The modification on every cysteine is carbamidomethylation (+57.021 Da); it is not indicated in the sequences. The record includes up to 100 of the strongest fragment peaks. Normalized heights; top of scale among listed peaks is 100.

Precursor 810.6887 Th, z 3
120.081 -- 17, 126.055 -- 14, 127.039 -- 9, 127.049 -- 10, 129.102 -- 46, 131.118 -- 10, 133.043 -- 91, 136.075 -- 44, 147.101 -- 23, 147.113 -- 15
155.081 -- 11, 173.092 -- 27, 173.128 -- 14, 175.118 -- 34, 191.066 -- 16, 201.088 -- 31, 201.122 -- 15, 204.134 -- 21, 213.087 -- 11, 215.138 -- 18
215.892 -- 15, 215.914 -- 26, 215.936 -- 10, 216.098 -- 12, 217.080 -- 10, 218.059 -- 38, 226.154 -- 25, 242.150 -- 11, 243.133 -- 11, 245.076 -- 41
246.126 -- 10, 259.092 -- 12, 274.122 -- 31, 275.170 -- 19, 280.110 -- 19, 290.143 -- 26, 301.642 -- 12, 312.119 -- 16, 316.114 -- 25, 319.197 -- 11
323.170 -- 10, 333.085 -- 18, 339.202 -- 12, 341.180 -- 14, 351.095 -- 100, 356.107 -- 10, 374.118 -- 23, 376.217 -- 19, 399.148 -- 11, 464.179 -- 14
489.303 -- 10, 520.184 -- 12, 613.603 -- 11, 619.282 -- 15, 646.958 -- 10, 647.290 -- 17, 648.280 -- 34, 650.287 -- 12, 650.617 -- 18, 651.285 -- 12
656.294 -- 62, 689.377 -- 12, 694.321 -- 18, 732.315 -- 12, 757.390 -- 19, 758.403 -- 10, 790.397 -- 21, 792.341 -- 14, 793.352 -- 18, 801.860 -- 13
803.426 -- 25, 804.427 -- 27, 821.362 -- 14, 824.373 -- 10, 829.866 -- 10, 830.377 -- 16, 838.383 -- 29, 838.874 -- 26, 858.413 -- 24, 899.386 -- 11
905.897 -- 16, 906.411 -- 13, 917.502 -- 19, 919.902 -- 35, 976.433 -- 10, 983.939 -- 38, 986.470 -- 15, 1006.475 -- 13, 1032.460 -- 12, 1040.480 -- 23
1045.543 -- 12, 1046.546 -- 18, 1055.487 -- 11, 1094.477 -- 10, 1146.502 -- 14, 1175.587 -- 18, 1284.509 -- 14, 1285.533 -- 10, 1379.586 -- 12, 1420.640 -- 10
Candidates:
1. KPDFCPLQCPAHSHYQLCGD [0.99]
Chemical formula: C104H152N30O32S3
Bond coverage: 11 of 19
Precursor neutral mass: 2429.044 Da
Interpreted peaks: y3 = 351.095 | imm. C(cam) = 133.043 | imm. Y = 136.075 | b16²⁺ = 983.939 | b15²⁺ = 919.902 | b5 = 648.280 | b14²⁺ = 838.383 | b2 = 226.154 | b7 = 858.413 | b17²⁺ = 1040.480 | y3-H2O = 333.085 | imm. F = 120.081 | y2 = 191.066 | b8 = 986.470 | y4 = 464.179 | b3 = 341.180 | b9 = 1146.502 | int. PDFC = 520.184 | int. PLQ = 339.202 | b3-H2O = 323.170 | b14-NH3²⁺ = 829.866

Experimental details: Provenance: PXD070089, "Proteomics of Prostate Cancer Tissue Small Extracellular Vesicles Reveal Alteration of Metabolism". The sample material stems from Mus musculus. Experimental condition: material: prostate tissue small extracellular vesicles; extract: ultracentrifugation with iodixanol density cushion. enzyme=trypsin. Instrument: Q Exactive HF; fragmentation: HCD.